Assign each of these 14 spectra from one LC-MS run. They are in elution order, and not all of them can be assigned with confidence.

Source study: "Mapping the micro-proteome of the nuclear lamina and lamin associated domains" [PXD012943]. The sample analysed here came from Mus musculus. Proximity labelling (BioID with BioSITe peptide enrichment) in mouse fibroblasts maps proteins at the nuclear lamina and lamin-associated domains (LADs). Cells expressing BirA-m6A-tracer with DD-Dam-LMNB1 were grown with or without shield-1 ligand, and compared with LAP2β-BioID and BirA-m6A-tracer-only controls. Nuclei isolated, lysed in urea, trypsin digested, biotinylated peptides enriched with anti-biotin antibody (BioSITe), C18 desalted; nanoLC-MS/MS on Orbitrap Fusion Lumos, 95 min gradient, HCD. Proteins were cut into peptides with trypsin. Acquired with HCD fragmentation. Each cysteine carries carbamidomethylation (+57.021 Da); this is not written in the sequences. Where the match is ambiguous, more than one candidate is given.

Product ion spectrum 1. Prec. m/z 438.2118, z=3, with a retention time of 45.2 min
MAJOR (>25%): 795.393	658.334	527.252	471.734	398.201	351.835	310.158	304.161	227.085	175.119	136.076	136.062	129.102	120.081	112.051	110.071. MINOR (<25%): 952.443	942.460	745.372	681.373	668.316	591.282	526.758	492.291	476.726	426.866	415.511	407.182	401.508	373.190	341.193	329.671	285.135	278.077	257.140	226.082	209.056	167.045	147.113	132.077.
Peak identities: [(175.119, "y1+ +R"), (304.161, "y2+ +E"), (658.334, "y3+ +K[+226.0776]"), (329.671, "y3++"), (795.393, "y4+ +H"), (398.201, "y4++"), (942.460, "y5+ +F"), (471.734, "y5++"), (526.758, "y6-H2O++"), (527.252, "y6-NH3++"), (591.282, "y7-NH3++"), (226.082, "b2-NH3+"), (257.140, "internal FH-CO"), (285.135, "internal FH"), (110.071, "immonium H"), (120.081, "immonium F")]
Candidates, best first:
#1 NQQFHK[+226.0776]ER, highly likely, 90%
Modifications: biotinylation on K6 | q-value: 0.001 | Protein match: Non-POU domain-containing octamer-binding protein (Nono, Q99K48) | Species: Mus musculus | Precursor neutral mass: 1311.614 Da | Order taken from the database: N1-Q3

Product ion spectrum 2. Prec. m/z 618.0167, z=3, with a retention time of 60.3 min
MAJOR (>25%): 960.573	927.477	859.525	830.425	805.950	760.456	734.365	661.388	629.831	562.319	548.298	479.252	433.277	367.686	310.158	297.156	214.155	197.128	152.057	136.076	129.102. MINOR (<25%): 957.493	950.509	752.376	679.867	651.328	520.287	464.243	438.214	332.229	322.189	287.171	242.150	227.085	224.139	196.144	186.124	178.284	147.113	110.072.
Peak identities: [(147.113, "y1+ +K"), (332.229, "y3+ +GK"), (433.277, "y4+ +T"), (562.319, "y5+ +E"), (661.388, "y6+ +V"), (760.456, "y7+ +V"), (859.525, "y8+ +V"), (960.573, "y9+ +T"), (805.950, "y13++"), (242.150, "b2+ +QL"), (129.102, "y1-H2O+"), (322.189, "y6-H2O++"), (224.139, "b2-H2O+"), (520.287, "b5-H2O+"), (214.155, "a2+"), (186.124, "internal GK"), (287.171, "internal TGK"), (297.156, "internal PAQ"), (651.328, "internal PAQK[+226.0776]"), (752.376, "internal PAQK[+226.0776]T")]
Candidates, best first:
#1 QLPAQK[+226.0776]TVVVETGKK, highly likely, 90%
Modifications: biotinylation on K6 | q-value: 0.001 | Protein match: TOX high mobility group box family member 4 (Tox4, Q8BU11) | Species: Mus musculus | Precursor neutral mass: 1851.028 Da | Order taken from the database: Q1-L2, P3-K6, G13-K14

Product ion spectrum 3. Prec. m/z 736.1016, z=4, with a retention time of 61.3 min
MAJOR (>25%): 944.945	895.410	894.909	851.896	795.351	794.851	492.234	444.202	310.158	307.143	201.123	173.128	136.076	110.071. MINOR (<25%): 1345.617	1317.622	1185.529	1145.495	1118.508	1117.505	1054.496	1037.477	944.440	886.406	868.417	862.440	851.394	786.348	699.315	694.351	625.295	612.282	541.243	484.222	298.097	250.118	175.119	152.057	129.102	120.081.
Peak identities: [(307.143, "y2+ +CK"), (444.202, "y3+ +H"), (794.851, "y13++"), (851.394, "y14++ +L"), (894.909, "y15++ +S"), (944.440, "y16++ +V"), (612.282, "b4+"), (699.315, "b5+ +S"), (492.234, "b8++ +LNG"), (1054.496, "b9+ +A"), (129.102, "y1-H2O+"), (1037.477, "b9-NH3+"), (541.243, "internal GEK[+226.0776]"), (110.071, "immonium H"), (795.351, "y13++ M+1"), (851.896, "y14++ M+1"), (895.410, "y15++ M+1"), (944.945, "y16++ M+1")]
Candidates, best first:
#1 AGEK[+226.0776]SLNGAVSLGTNAREECNIHCK, less likely, 30%
Precursor neutral mass: 2940.377 Da

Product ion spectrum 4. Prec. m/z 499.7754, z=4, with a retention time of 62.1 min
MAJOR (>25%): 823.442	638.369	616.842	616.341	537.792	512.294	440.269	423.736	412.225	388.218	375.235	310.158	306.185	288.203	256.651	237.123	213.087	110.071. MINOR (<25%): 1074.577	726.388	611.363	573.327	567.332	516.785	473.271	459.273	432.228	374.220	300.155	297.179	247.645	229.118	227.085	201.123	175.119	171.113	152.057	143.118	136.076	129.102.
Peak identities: nothing assigned
Candidates, best first: no peptide assigned
Precursor neutral mass: 1995.072 Da

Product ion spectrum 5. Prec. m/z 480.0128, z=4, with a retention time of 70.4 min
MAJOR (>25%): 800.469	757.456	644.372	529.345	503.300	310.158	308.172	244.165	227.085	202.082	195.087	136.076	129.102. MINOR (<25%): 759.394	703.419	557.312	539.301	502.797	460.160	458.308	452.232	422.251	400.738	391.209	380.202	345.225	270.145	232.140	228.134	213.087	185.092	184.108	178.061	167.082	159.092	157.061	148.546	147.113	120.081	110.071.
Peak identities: [(147.113, "y1+ +K"), (244.165, "y2+ +P"), (503.300, "y4+ +KM"), (703.419, "y6+ +SL"), (800.469, "y7+ +P"), (400.738, "y7++"), (195.087, "b2+ +GH"), (308.172, "b3+ +L"), (759.394, "b5+ +PK[+226.0776]"), (380.202, "b5++"), (129.102, "y1-H2O+"), (557.312, "internal PSLKM"), (110.071, "immonium H")]
Candidates, best first:
#1 GHLPK[+226.0776]VQMPSLKMPK, highly likely, 90%
Modifications: biotinylation on K5 | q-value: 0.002 | Protein match: AHNAK nucleoprotein 2 (Ahnak2, A0A7N9VR94) | Species: Mus musculus | Precursor neutral mass: 1916.022 Da | Order taken from the database: G1-H2, P4-K5, V6-M8, S10-L11, K12-M13

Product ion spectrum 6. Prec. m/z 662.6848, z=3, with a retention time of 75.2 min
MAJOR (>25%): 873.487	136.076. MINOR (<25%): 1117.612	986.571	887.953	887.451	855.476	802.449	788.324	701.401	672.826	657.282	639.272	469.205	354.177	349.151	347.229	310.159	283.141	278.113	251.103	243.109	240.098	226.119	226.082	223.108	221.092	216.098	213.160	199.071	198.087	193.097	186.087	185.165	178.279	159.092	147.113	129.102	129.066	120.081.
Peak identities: [(147.113, "y1+ +K"), (347.229, "y3+ +TV"), (701.401, "y4+ +K[+226.0776]"), (802.449, "y5+ +T"), (873.487, "y6+ +A"), (986.571, "y7+ +L"), (1117.612, "y8+ +M"), (887.451, "y15++"), (213.160, "b2+ +VI"), (129.102, "y1-H2O+"), (855.476, "y6-H2O+"), (185.165, "a2+"), (283.141, "internal PQG"), (354.177, "internal PQGA"), (469.205, "internal PQGAD"), (887.953, "y15++ M+1")]
Candidates, best first:
#1 VIPQGADSTMLATK[+226.0776]TVK, highly likely, 90%
Modifications: biotinylation on K14 | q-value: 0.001 | Protein match: Nuclear pore complex protein Nup214 (Nup214, Q80U93) | Species: Mus musculus | Precursor neutral mass: 1985.033 Da | Order taken from the database: V1-I2, P3-T9, T15-V16

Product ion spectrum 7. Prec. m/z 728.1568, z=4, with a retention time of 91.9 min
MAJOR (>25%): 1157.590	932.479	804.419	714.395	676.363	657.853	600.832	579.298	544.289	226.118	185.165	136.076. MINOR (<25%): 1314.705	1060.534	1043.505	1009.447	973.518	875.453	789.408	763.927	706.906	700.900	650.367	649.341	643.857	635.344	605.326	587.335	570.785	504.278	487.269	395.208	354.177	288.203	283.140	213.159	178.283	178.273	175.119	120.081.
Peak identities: [(175.119, "y1+ +R"), (288.203, "y2+ +L"), (504.278, "y4+ +SE"), (605.326, "y5+ +T"), (676.363, "y6+ +A"), (804.419, "y7+ +Q"), (875.453, "y8+ +A"), (932.479, "y9+ +G"), (1060.534, "y10+ +Q"), (1157.590, "y11+ +P"), (579.298, "y11++"), (213.159, "b2+ +LV"), (650.367, "b10++"), (706.906, "b11++ +L"), (763.927, "b12++ +N"), (1043.505, "y10-NH3+"), (570.785, "y11-NH3++"), (185.165, "a2+"), (226.118, "internal PQ"), (283.140, "internal PQG"), (354.177, "internal PQGA"), (789.408, "internal PK[+226.0776]TVH")]
Candidates, best first:
#1 LVPK[+226.0776]TVHLANLNLLPQGAQATSELR, more likely than not, 75%
Precursor neutral mass: 2908.598 Da

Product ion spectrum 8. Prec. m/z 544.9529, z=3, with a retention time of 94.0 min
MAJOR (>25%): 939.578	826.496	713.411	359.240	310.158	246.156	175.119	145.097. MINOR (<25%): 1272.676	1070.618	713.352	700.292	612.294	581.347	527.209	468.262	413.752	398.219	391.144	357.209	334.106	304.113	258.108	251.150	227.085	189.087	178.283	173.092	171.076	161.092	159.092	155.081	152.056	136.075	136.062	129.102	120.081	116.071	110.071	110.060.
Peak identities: [(175.119, "y1+ +R"), (246.156, "y2+ +A"), (359.240, "y3+ +L"), (713.411, "y4+ +K[+226.0776]"), (357.209, "y4++"), (826.496, "y5+ +L"), (413.752, "y5++"), (939.578, "y6+ +L"), (1070.618, "y7+ +M"), (1272.676, "y9+ +SD"), (173.092, "b2+ +AT"), (155.081, "b2-H2O+"), (145.097, "a2+"), (161.092, "internal TS-CO"), (171.076, "internal TS-H2O"), (189.087, "internal TS"), (304.113, "internal TSD"), (334.106, "internal SDM"), (391.144, "internal STSD"), (468.262, "internal LK[+226.0776]"), (581.347, "internal LLK[+226.0776]")]
Candidates, best first:
#1 ATSTSDMLLK[+226.0776]LAR, highly likely, 90%
Modifications: biotinylation on K10 | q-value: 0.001 | Protein match: Pre-mRNA-splicing factor RBM22 (Rbm22, Q8BHS3) | Species: Mus musculus | Precursor neutral mass: 1631.837 Da | Order taken from the database: A1-T2, S3-T4, S5-D6

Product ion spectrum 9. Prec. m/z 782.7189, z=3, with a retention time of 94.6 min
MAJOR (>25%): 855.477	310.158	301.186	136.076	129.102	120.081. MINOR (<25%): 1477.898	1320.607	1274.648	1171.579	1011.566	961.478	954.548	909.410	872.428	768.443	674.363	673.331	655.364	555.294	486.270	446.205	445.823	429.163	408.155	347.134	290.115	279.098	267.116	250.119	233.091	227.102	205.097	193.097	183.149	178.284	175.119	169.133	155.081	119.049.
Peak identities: [(301.186, "y3+ +GPK"), (655.364, "y4+ +K[+226.0776]"), (768.443, "y5+ +L"), (855.477, "y6+ +S"), (954.548, "y7+ +V"), (1011.566, "y8+ +G"), (155.081, "b2+ +GP"), (673.331, "b7+"), (129.102, "y1-H2O+"), (429.163, "internal PESD"), (446.205, "internal PSFN"), (555.294, "internal SLK[+226.0776]"), (120.081, "immonium F")]
Candidates, best first:
#1 GPSFNVASPESDFGVSLK[+226.0776]GPK, about even, 40%
Precursor neutral mass: 2345.135 Da

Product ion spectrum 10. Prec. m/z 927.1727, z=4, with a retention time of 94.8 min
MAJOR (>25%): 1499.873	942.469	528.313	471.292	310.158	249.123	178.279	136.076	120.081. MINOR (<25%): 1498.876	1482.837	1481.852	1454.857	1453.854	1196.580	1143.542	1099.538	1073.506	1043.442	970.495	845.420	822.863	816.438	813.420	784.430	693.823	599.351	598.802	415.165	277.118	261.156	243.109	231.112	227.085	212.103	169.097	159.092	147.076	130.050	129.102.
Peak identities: [(471.292, "y4+"), (599.351, "y5+ +Q"), (784.430, "y7+ +AN"), (970.495, "y9+ +DA"), (1099.538, "y10+ +E"), (1196.580, "y11+ +P"), (598.802, "y11++"), (813.420, "b7+"), (1143.542, "b11+"), (693.823, "b13++ +GW"), (822.863, "b15++ +EE"), (1043.442, "b18++ +YYD"), (129.102, "y1-H2O+"), (120.081, "immonium F"), (136.076, "immonium Y"), (159.092, "immonium W")]
Candidates, best first:
#1 RKVQADDGSDAGWEEYYDYIFPEDAANQPNLK selected as M+1, highly likely, 90%
Modifications: none | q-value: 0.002 | Protein match: Crooked neck-like protein 1 (Crnkl1, P63154) | Species: Mus musculus | Precursor neutral mass: 3704.662 Da (M+1 peak) | Order taken from the database: R1-D7, G8-A11, G12-W13, Y16-D18, Y19-F21, D24-A25, A26-N27, P29-K32

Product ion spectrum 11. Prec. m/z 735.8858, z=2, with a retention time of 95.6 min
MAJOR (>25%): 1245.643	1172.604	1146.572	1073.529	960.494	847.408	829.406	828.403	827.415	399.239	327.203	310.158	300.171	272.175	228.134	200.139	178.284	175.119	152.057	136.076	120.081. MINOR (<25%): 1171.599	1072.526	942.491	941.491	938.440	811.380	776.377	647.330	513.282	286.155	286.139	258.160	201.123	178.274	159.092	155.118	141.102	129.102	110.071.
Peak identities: [(175.119, "y1+ +R"), (828.403, "y5+"), (941.491, "y6+ +I"), (1072.526, "y7+ +M"), (1171.599, "y8+ +V"), (300.171, "b2+ +LW"), (399.239, "b3+ +V"), (811.380, "y5-NH3+"), (272.175, "a2+"), (159.092, "immonium W")]
Candidates, best first:
#1 LWVMIPSK[+226.0776]DR, highly likely, 90%
Modifications: biotinylation on K8 | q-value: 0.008 | Precursor neutral mass: 1469.757 Da | Order taken from the database: L1-W2, P6-D9

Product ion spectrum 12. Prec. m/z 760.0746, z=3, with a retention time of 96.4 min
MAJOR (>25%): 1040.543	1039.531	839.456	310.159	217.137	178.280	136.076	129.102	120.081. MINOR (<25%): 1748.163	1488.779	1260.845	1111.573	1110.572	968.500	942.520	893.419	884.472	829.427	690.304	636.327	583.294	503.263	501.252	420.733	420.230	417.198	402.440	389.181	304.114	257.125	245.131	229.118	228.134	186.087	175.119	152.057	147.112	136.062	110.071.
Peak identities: [(175.119, "y1+ +R"), (839.456, "y5+"), (420.230, "y5++"), (968.500, "y6+ +E"), (1039.531, "y7+ +A"), (1110.572, "y8+ +A"), (245.131, "b2+ +MI"), (501.252, "b5+ +AGQ"), (583.294, "b6-NH3+"), (217.137, "a2+"), (257.125, "internal AGQ"), (1040.543, "y7+ M+1")]
Candidates, best first:
#1 MIAGQVLDINLAAEPK[+226.0776]VNR, about even, 40%
Precursor neutral mass: 2277.202 Da

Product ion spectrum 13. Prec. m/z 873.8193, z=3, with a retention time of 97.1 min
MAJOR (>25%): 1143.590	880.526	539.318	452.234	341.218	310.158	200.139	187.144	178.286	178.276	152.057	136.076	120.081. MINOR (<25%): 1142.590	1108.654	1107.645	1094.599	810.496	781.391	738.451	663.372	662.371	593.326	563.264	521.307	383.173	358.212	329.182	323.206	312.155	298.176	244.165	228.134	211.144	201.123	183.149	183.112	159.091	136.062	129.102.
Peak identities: [(244.165, "y2+ +PK"), (341.218, "y3+ +P"), (539.318, "y5+ +PT"), (738.451, "y7+ +AK"), (880.526, "y9+ +AA"), (1107.645, "y11+ +NI"), (201.123, "b2+ +LS"), (781.391, "b5+ +EPK[+226.0776]"), (129.102, "y1-H2O+"), (323.206, "y3-H2O+"), (521.307, "y5-H2O+"), (183.112, "b2-H2O+"), (312.155, "b3-H2O+"), (358.212, "internal PIF"), (662.371, "internal PK[+226.0776]PI"), (120.081, "immonium F")]
Candidates, best first:
#1 LSEPK[+226.0776]PIFFNLNIAAAKPTPPK, about even, 40%
Precursor neutral mass: 2618.436 Da

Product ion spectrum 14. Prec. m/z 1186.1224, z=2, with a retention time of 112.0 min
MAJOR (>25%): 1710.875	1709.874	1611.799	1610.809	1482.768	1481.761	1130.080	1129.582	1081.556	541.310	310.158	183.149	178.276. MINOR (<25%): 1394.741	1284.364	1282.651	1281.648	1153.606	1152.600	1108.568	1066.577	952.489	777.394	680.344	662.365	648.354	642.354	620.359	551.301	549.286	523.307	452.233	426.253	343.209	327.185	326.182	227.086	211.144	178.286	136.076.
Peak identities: [(343.209, "y3+ +PAR"), (541.310, "y5+ +PT"), (642.354, "y6+ +T"), (952.489, "y8+ +YF"), (1152.600, "y10+ +SL"), (1281.648, "y11+ +E"), (1394.741, "y12+ +L"), (1481.761, "y13+ +S"), (1610.809, "y14+ +E"), (1709.874, "y15+ +V"), (1129.582, "y18++ +PPK[+226.0776]"), (211.144, "b2+ +LP"), (662.365, "b4+ +PK[+226.0776]"), (326.182, "y3-NH3+"), (183.149, "a2+"), (549.286, "internal PPK[+226.0776]"), (551.301, "internal PK[+226.0776]V"), (648.354, "internal PPK[+226.0776]V"), (680.344, "internal PK[+226.0776]VE"), (777.394, "internal PPK[+226.0776]VE"), (136.076, "immonium Y"), (1482.768, "y13+ M+1"), (1611.799, "y14+ M+1"), (1710.875, "y15+ M+1")]
Candidates, best first:
#1 LPPK[+226.0776]VESLESLYFTPTPAR, more likely than not, 80%
Precursor neutral mass: 2370.230 Da